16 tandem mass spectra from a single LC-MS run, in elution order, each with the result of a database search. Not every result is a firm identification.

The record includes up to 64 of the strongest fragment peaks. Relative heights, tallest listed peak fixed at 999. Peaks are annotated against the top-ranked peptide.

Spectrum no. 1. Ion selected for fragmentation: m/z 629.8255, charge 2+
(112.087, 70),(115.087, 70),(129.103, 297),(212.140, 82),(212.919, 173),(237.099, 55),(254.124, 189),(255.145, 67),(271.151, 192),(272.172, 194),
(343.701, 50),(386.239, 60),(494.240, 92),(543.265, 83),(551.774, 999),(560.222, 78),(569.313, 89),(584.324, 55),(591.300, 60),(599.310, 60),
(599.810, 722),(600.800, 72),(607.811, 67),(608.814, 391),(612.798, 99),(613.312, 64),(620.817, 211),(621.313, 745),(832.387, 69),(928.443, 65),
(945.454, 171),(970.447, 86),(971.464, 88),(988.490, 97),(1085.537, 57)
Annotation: 112.09 Imm-R-NH3 | 254.12 b2-NH3 | 255.15 y2-NH3 | 271.15 b2 | 272.17 y2 | 494.24 b8++ | 560.22 b4 | 569.31 y5-NH3 | 620.82 p-H2O++ | 621.31 p-NH3++ | 970.45 b8-NH3 | 971.46 y8-NH3 | 988.49 y8
Suggested sequence: NRC[Carbamidomethyl]EITGRPR - fairly high, 90%
Calculated mass: 1257.6360 Da
Matched intensity: 37%
Observed mass: 1257.636 Da

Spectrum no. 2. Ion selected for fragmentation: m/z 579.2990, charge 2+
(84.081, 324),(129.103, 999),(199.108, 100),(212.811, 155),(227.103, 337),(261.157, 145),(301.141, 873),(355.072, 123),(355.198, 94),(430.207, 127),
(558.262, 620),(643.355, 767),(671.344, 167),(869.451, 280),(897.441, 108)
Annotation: 84.08 Imm-K-NH3 | 261.16 y2 | 355.20 internal-PEK | 430.21 b4 | 558.26 b5 | 643.36 a6 | 671.34 b6 | 869.45 a8 | 897.44 b8
Suggested sequence: RSGEQIPEKN - fairly high, 90%
Calculated mass: 1156.5836 Da
Matched intensity: 50%
Observed mass: 1156.583 Da

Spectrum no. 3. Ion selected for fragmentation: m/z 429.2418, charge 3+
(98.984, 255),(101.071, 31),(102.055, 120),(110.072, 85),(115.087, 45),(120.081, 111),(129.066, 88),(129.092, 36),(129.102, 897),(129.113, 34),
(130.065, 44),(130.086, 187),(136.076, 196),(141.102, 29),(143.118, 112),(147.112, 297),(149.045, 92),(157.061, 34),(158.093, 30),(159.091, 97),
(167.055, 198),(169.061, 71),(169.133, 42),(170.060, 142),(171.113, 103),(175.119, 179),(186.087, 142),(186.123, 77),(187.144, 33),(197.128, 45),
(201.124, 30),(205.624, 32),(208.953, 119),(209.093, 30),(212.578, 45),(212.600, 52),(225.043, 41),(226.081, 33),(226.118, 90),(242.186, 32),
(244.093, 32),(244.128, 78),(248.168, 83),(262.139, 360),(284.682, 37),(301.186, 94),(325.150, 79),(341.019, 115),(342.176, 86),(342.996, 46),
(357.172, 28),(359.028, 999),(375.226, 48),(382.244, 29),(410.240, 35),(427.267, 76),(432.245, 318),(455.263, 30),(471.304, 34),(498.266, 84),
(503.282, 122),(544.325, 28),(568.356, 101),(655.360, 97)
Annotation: 101.07 Imm-Q | 102.06 Imm-E | 129.10 y1-H2O | 130.09 y1-NH3 | 141.10 b3-H2O++ | 147.11 y1 | 205.62 b4-NH3++ | 242.19 b2 | 244.13 y2-H2O | 262.14 y2 | 375.23 y3 | 410.24 b4-NH3 | 427.27 b4 | 432.25 y4 | 503.28 y5
Suggested sequence: IKGQINEAGLDK - high, 99%
Calculated mass: 1284.7038 Da
Matched intensity: 36%
Observed mass: 1284.704 Da

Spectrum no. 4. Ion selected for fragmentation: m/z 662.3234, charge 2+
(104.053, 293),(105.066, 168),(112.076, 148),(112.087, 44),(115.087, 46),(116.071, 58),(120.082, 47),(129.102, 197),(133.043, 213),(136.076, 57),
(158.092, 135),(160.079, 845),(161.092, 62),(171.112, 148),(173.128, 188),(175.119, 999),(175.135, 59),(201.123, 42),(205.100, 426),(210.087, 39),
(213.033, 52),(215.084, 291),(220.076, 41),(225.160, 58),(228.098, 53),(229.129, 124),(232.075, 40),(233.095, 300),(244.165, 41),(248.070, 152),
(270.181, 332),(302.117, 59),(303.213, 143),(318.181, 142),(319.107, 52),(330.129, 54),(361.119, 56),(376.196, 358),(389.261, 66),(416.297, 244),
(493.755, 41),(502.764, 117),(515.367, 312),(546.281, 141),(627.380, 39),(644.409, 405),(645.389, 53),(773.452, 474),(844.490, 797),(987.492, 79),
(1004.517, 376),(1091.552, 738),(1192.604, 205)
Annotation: 104.05 Imm-M | 112.09 Imm-R-NH3 | 133.04 Imm-C(cam) | 158.09 y1-NH3 | 175.12 y1 | 205.10 a2 | 215.08 b2-H2O | 220.08 internal-SC[Carbamidomethyl]-CO | 232.08 internal-C[Carbamidomethyl]A | 233.10 b2 | 248.07 internal-SC[Carbamidomethyl] | 302.12 b3-H2O | 303.21 y2 | 319.11 internal-SC[Carbamidomethyl]A | 330.13 internal-AEE | 361.12 internal-C[Carbamidomethyl]AE | 416.30 y3 | 493.76 y8-H2O++ | 502.76 y8++ | 515.37 y4 | 546.28 y9++ | 627.38 y5-NH3 | 644.41 y5 | 773.45 y6 | 844.49 y7 | 987.49 y8-NH3 | 1004.52 y8 | 1091.55 y9 | 1192.60 y10
Suggested sequence: MTSC[Carbamidomethyl]AEEVLKR - high, 99%
Calculated mass: 1322.6323 Da
Matched intensity: 68%
Observed mass: 1322.632 Da

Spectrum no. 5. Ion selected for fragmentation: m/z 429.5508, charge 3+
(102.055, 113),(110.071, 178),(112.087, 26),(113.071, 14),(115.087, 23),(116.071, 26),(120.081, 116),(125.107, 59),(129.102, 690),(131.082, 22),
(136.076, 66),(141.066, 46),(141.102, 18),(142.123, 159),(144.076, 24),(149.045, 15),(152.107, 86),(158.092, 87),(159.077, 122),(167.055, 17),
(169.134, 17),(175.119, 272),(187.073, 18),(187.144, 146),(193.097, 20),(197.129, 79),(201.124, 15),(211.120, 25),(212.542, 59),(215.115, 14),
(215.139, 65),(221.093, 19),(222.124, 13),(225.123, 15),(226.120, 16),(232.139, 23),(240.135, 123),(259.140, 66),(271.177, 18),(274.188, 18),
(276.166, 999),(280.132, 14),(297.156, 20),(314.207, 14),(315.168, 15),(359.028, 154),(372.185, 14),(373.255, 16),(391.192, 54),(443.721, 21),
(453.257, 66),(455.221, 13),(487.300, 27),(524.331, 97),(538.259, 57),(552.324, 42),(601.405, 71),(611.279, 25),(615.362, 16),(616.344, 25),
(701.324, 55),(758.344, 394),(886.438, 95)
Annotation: 102.06 Imm-E | 112.09 Imm-R-NH3 | 120.08 Imm-F | 131.08 internal-TG-CO | 136.08 Imm-Y | 141.07 internal-TG-H2O | 158.09 y1-NH3 | 159.08 internal-TG | 175.12 y1 | 187.14 a2 | 193.10 internal-GY-CO | 197.13 b2-H2O | 215.14 b2 | 221.09 internal-GY | 259.14 y2-NH3 | 276.17 y2 | 297.16 internal-GEK-H2O | 315.17 internal-GEK | 372.19 internal-GEKG | 391.19 y3 | 443.72 y7++ | 538.26 y4 | 701.32 y5 | 758.34 y6 | 886.44 y7
Suggested sequence: LTGEKGYFDTR - high, 99%
Calculated mass: 1285.6303 Da
Matched intensity: 57%
Observed mass: 1285.631 Da

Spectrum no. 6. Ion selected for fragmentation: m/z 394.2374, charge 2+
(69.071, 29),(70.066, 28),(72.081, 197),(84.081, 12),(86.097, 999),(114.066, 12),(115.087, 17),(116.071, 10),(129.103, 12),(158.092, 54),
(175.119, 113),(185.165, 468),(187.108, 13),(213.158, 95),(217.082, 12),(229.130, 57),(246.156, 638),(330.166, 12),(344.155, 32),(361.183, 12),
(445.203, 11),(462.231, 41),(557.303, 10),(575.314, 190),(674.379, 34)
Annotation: 72.08 Imm-V | 86.10 Imm-L/I | 158.09 y1-NH3 | 175.12 y1 | 185.17 a2 | 213.16 b2 | 217.08 internal-TD | 229.13 y2-NH3 | 246.16 y2 | 330.17 internal-LTD | 344.16 y3-NH3 | 361.18 y3 | 445.20 y4-NH3 | 462.23 y4 | 557.30 y5-H2O | 575.31 y5 | 674.38 y6
Suggested sequence: IVLTDAR - high, 99%
Calculated mass: 786.4600 Da
Matched intensity: 96%
Protein: DNA gyrase subunit B (gyrB, N0AYI5)
Observed mass: 786.460 Da

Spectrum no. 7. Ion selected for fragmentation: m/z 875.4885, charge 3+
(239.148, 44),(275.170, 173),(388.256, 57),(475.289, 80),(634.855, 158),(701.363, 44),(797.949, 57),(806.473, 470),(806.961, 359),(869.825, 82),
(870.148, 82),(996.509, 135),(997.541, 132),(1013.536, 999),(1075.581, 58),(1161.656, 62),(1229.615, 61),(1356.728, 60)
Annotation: 275.17 y3 | 388.26 y4 | 475.29 y5 | 634.86 b12++ | 797.95 y15-NH3++ | 806.47 y15++ | 869.83 p-NH3+++ | 996.51 b10-NH3 | 1013.54 b10 | 1075.58 b20++ | 1356.73 y13
Suggested sequence: RLGAQVTATDVRPATKEQVQSLGAK - low, 60%
Observed mass: 2623.444 Da

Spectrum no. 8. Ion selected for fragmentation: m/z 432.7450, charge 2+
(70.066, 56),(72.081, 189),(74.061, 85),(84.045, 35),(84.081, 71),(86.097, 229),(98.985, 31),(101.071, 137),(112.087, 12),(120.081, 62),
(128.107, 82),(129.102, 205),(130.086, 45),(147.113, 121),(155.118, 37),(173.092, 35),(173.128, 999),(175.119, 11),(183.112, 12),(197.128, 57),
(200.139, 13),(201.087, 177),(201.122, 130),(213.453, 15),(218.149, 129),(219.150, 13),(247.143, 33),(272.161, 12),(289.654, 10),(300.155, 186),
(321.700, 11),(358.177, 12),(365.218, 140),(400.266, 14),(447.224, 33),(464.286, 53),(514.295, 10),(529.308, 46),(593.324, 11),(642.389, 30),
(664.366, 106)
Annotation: 72.08 Imm-V | 74.06 a1 | 84.05 Imm-E-H2O | 84.08 Imm-K-NH3 | 120.08 Imm-F | 129.10 y1-H2O | 130.09 y1-NH3 | 147.11 y1 | 173.09 internal-AE-CO | 173.13 a2 | 183.11 b2-H2O | 200.14 y2-H2O | 201.09 internal-AE | 201.12 b2 | 218.15 y2 | 219.15 internal-VF-CO | 247.14 internal-VF | 272.16 b3 | 300.16 internal-VAE | 365.22 y3 | 447.22 internal-AEVF | 464.29 y4 | 593.32 y5 | 664.37 y6
Suggested sequence: TVAEVFAK - high, 99%
Calculated mass: 863.4753 Da
Matched intensity: 78%
Observed mass: 863.475 Da

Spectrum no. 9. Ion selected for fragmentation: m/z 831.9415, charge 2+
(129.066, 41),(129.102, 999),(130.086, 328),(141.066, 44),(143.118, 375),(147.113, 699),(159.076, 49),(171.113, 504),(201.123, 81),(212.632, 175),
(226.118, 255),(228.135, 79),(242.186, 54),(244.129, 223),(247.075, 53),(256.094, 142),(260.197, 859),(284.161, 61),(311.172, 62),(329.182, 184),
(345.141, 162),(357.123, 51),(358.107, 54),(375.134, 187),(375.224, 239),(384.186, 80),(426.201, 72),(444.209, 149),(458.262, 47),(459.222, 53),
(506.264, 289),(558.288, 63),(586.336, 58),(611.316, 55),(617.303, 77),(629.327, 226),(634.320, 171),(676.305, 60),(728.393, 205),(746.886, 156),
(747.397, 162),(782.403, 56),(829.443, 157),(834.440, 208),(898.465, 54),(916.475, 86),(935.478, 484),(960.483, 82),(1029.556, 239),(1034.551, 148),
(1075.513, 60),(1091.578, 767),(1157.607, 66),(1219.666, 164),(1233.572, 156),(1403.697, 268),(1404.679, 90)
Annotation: 129.07 internal-AG | 129.10 y1-H2O | 130.09 y1-NH3 | 141.07 internal-GT-H2O | 143.12 a2 | 147.11 y1 | 159.08 internal-GT | 171.11 b2 | 201.12 internal-VT | 228.14 b3 | 242.19 y2-H2O | 244.13 internal-DK | 247.08 internal-MD | 260.20 y2 | 311.17 b4-H2O | 329.18 b4 | 345.14 internal-AGTD | 375.13 internal-QMD | 375.22 y3 | 426.20 b5-H2O | 444.21 b5 | 506.26 y4 | 611.32 b7-H2O | 617.30 y5-NH3 | 629.33 b7 | 634.32 y5 | 728.39 b8 | 746.89 y14++ | 747.40 y6 | 782.40 y15++ | 829.44 b9 | 834.44 y7 | 898.47 b10-H2O | 916.48 b10 | 935.48 y8 | 1029.56 b11 | 1034.55 y9 | 1091.58 y10 | 1157.61 b12 | 1219.67 y11 | 1403.70 b14
Suggested sequence: VAGTDKGVTSLQMDIK - high, 99%
Calculated mass: 1661.8658 Da
Matched intensity: 86%
Protein: Polyribonucleotide nucleotidyltransferase (pnp, A0A1I7NTK7)
Observed mass: 1661.868 Da

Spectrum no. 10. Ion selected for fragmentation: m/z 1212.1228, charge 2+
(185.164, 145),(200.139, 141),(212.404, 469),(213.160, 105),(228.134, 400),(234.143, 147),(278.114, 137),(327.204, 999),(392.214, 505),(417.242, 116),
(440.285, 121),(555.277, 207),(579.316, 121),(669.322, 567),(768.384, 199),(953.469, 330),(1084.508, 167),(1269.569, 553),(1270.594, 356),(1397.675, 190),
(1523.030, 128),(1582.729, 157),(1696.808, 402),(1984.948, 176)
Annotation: 185.16 a2 | 200.14 internal-IN-CO | 213.16 b2 | 228.13 internal-IN | 234.14 y2 | 278.11 internal-NY | 327.20 b3 | 392.21 y4 | 440.29 b4 | 555.28 y5 | 669.32 y6 | 768.38 y7 | 953.47 y9 | 1084.51 y10 | 1269.57 y12 | 1397.68 y13 | 1696.81 y16
Suggested sequence: VINISSINGQKGQMGQVNYSASK - high, 99%
Calculated mass: 2422.2275 Da
Matched intensity: 78%
Observed mass: 2422.231 Da

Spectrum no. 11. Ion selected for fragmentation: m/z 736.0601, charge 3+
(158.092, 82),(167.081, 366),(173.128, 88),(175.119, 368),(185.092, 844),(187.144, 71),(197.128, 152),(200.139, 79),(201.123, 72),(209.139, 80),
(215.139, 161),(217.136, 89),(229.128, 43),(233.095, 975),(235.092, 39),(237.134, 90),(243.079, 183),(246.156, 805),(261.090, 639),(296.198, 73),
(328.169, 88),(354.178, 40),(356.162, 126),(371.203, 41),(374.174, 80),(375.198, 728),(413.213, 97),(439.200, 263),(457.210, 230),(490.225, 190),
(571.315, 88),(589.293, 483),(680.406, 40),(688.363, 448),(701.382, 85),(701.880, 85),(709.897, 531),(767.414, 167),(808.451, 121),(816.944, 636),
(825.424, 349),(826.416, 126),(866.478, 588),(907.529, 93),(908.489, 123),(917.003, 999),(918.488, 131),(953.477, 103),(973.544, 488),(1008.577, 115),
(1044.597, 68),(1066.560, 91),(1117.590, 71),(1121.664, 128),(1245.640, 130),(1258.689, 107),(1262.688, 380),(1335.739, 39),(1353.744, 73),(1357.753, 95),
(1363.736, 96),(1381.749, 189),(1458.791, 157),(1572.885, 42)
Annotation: 158.09 y1-NH3 | 173.13 internal-TV-CO | 175.12 y1 | 187.14 internal-LT-CO | 197.13 internal-PV | 201.12 internal-TV | 209.14 internal-HV-CO | 215.14 internal-LT | 229.13 y2-NH3 | 233.10 a2 | 237.13 internal-HV | 243.08 b2-H2O | 246.16 y2 | 261.09 b2 | 356.16 b3-H2O | 371.20 internal-VDR | 374.17 b3 | 375.20 y3 | 413.21 y7++ | 457.21 b4-H2O | 490.23 y4 | 589.29 y5 | 688.36 y6 | 701.38 y12-NH3++ | 701.88 y12-NH3++ M+1 | 709.90 y12++ | 767.41 y13++ | 816.94 y14++ | 825.42 y7 | 866.48 y15++ | 908.49 y16-NH3++ | 917.00 y16++ | 953.48 y8 | 973.54 y17++ | 1066.56 y9 | 1262.69 y11 | 1363.74 b12-H2O | 1381.75 b12
Suggested sequence: EMLTVVDRPVLQHVVDEAR - high, 99%
Calculated mass: 2205.1576 Da
Matched intensity: 76%
Observed mass: 2205.158 Da

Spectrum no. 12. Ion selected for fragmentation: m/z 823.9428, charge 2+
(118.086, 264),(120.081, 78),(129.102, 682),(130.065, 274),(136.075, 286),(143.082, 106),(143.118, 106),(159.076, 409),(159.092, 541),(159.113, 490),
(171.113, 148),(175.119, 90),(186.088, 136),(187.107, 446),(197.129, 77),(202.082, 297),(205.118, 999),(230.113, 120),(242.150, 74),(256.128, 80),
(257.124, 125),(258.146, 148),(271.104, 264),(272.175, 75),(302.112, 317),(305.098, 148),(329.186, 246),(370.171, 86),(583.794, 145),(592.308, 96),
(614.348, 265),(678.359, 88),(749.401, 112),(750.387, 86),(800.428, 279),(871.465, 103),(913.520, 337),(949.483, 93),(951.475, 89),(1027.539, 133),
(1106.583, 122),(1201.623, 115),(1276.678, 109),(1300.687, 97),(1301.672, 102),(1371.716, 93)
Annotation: 118.09 y1 | 143.08 internal-AA | 143.12 internal-VA-CO | 159.08 internal-AS | 159.09 Imm-W | 171.11 internal-VA | 187.11 y2-H2O | 202.08 internal-NS | 205.12 y2 | 230.11 internal-AAS | 242.15 internal-VAA | 258.15 y3-H2O | 302.11 internal-DW | 329.19 y4-H2O | 592.31 b10-H2O++ | 614.35 b5 | 800.43 b6 | 913.52 b7 | 1027.54 b8 | 1201.62 b10 | 1300.69 b11 | 1371.72 b12
Suggested sequence: KKLEDWINSSVAASV - high, 99%
Calculated mass: 1645.8675 Da
Matched intensity: 59%
Observed mass: 1645.871 Da

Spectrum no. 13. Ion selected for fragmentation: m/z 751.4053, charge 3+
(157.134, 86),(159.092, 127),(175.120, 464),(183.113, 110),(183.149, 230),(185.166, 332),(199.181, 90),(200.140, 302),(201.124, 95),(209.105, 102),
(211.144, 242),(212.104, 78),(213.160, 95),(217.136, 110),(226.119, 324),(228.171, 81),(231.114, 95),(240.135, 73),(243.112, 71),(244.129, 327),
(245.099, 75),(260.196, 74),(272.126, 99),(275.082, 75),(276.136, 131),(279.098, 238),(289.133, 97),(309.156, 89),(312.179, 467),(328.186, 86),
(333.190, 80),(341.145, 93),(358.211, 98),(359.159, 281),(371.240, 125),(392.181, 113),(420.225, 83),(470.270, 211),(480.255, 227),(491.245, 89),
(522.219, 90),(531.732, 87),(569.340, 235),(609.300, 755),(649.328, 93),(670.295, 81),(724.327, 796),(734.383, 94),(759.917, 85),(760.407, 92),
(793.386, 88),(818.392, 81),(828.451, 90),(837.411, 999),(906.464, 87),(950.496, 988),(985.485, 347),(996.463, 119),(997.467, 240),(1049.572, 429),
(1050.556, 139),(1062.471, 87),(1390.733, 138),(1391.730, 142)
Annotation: 175.12 y1 | 185.17 internal-IV-CO | 213.16 internal-IV | 226.12 b2-H2O | 228.17 internal-VK | 244.13 b2 | 279.10 internal-DY | 333.19 y3 | 341.15 b3-H2O | 359.16 b3 | 392.18 internal-DYI | 480.26 y4 | 522.22 b4 | 609.30 y5 | 724.33 y6 | 734.38 b6 | 759.92 y14++ | 837.41 y7 | 950.50 y8 | 1049.57 y9 | 1390.73 y13 | 1391.73 y13 M+1
Suggested sequence: DKDYIVKGGQVVIIDEFTGR - high, 99%
Calculated mass: 2251.1848 Da
Matched intensity: 57%
Protein: Protein translocase subunit SecA (secA, A0A1I7NS47)
Observed mass: 2251.194 Da

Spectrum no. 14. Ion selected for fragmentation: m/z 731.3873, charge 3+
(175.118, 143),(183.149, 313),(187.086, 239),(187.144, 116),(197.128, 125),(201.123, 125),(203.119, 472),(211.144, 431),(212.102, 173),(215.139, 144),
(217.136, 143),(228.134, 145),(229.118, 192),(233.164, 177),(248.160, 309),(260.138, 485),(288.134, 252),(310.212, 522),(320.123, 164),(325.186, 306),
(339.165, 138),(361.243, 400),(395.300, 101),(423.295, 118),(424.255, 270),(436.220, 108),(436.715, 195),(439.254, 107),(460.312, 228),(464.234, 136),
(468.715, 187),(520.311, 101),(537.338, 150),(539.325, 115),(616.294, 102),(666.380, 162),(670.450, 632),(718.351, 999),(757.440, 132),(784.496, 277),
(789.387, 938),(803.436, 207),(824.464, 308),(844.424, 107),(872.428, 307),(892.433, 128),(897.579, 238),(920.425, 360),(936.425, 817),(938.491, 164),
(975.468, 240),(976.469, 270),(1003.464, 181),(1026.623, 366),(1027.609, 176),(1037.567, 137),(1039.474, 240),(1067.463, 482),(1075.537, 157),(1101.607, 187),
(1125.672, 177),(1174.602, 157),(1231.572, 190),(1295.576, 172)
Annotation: 248.16 y2 | 310.21 internal-PLV | 325.19 internal-INP | 361.24 y3 | 423.30 internal-PLVI | 424.26 internal-NPLV | 460.31 y4 | 468.72 b8++ | 670.45 y6 | 718.35 b6 | 784.50 y7 | 789.39 b7 | 872.43 b8-CH4SO | 897.58 y8 | 936.43 b8 | 1003.46 b9-CH4SO | 1026.62 y9 | 1039.47 a9 | 1067.46 b9 | 1231.57 b11-CH4SO | 1295.58 b11
Suggested sequence: AFRDLDAM[Oxidation]MVEINPLVITK - fairly high, 90%; AFRDLDAMM[Oxidation]VEINPLVITK - very low, 10%
Calculated mass: 2191.1381 Da
Matched intensity: 50%
Observed mass: 2191.140 Da

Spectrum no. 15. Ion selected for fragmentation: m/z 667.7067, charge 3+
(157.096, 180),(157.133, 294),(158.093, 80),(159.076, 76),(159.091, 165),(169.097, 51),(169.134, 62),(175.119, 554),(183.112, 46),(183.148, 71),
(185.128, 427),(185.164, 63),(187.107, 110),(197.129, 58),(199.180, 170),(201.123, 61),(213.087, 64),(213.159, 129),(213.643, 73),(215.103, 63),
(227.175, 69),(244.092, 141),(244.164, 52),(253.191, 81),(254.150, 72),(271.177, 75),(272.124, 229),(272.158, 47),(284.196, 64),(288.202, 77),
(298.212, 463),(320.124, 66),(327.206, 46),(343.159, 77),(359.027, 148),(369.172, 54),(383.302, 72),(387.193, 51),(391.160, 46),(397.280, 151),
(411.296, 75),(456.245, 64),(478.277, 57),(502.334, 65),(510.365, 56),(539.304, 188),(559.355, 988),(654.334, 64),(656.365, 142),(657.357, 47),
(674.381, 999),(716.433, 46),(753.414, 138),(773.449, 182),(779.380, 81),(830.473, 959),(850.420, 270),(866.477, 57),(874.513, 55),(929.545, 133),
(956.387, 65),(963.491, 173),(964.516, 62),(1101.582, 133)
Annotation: 157.10 internal-VG | 157.13 a2 | 158.09 y1-NH3 | 159.08 internal-GT | 175.12 y1 | 185.13 b2 | 185.16 internal-IV-CO | 187.11 internal-DV-CO | 199.18 internal-LI-CO | 213.16 internal-IV | 215.10 internal-DV | 227.18 internal-LI | 244.09 internal-NE | 254.15 internal-GTI-H2O | 271.18 y2-NH3 | 272.12 internal-GDV | 272.16 internal-GTI | 288.20 y2 | 298.21 b3 | 320.12 internal-FGD | 343.16 internal-VNE | 383.30 a4 | 391.16 internal-NEF | 397.28 internal-ALIV | 411.30 b4 | 456.25 internal-IVNE | 502.33 y4 | 510.37 b5 | 559.36 y5 | 656.37 y6-H2O | 657.36 y6-NH3 | 674.38 y6 | 773.45 y7 | 830.47 y8 | 929.55 y9 | 1101.58 y11
Suggested sequence: LALIVNEFGDVGVDGTILR - high, 99%
Calculated mass: 2000.0942 Da
Matched intensity: 76%
Protein: Cobalamin biosynthesis protein CobW (HYPDE_37138, N0B698)
Observed mass: 2000.098 Da

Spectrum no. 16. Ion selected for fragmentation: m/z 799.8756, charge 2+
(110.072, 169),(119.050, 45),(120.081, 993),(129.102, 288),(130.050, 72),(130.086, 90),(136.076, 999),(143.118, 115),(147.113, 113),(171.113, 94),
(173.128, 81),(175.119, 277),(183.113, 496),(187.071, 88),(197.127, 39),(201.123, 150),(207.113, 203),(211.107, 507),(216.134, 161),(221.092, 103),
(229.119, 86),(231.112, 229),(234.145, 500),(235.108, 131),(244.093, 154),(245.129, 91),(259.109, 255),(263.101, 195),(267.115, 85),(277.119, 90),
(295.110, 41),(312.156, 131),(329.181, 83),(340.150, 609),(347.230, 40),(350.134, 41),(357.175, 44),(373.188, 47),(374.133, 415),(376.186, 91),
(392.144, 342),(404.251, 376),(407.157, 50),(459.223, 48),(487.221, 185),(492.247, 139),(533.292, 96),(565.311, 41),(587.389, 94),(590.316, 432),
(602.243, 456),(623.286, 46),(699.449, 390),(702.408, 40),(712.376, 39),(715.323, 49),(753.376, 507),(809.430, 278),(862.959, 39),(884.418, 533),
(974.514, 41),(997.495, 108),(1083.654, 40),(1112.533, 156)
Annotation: 120.08 Imm-F | 129.10 y1-H2O | 130.09 y1-NH3 | 136.08 Imm-Y | 143.12 internal-GI-CO | 147.11 y1 | 171.11 internal-GI | 173.13 internal-IS-CO | 183.11 a2 | 187.07 internal-GE | 201.12 internal-IS | 211.11 b2 | 216.13 y2-H2O | 221.09 internal-YG | 229.12 internal-VE | 234.15 y2 | 235.11 internal-FD-CO | 244.09 internal-GEG | 259.11 internal-EF-H2O | 263.10 internal-FD | 267.12 internal-MY-CO | 277.12 internal-EF | 295.11 internal-MY | 312.16 a3 | 340.15 b3 | 347.23 y3 | 350.13 internal-YGE | 357.18 internal-GEGI | 374.13 internal-EFD-H2O | 376.19 internal-VEF | 392.14 internal-EFD | 404.25 y4 | 407.16 internal-YGEG | 459.22 a4 | 487.22 b4 | 533.29 y5 | 590.32 y6 | 602.24 b5 | 715.32 b6 | 753.38 y7 | 884.42 y8 | 997.50 y9 | 1112.53 y10
Suggested sequence: [Gln->pyro-Glu]-QVEFDIMYGEGISK - high, 99%
Calculated mass: 1597.7334 Da
Matched intensity: 81%
Protein: Protein RecA (recA, A0A1I7N369)
Observed mass: 1597.737 Da

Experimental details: Sample species: Hyphomicrobium sp. MC8b. Differential label-free shotgun proteomics of the unsequenced dichloromethane-degrading bacterium Hyphomicrobium sp. MC8b grown with dichloromethane or methanol as sole carbon source (five biological replicates each in the study), searched against a pan-proteome database of 13 Hyphomicrobium genomes. The aim was to identify proteins needed for dichloromethane degradation, notably the DcmA dehalogenase. Sample conditions: strain: MC8b; material: cells; medium: mineral minimal medium; time: exponential phase; genome: PRJEB40967. The enzyme used for digestion was trypsin. Measurements were performed with Q Exactive HF as the instrument.